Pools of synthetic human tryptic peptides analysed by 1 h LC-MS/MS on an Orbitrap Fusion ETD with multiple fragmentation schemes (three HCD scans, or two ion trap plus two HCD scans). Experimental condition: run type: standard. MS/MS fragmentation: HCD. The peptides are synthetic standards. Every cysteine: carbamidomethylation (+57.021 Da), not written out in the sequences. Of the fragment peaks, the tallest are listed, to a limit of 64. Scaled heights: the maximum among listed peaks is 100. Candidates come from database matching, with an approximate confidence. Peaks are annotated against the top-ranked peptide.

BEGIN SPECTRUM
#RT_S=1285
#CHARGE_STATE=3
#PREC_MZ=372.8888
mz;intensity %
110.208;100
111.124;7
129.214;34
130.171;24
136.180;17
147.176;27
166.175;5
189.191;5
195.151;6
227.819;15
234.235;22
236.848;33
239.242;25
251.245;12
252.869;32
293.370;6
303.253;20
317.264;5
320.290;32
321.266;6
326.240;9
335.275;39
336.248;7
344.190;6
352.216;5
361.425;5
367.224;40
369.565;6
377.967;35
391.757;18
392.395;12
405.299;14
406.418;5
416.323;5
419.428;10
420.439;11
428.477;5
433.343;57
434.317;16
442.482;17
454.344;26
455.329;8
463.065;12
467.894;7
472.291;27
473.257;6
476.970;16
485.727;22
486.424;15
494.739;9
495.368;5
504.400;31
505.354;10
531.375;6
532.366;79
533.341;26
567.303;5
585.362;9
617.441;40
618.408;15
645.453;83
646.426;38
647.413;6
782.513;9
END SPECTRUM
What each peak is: none made
Best hit: YRLVLHTSK
Match confidence: toss-up, 60%
Other candidates: anything else (toss-up, 40%)
Neutral mass: 1115.645 Da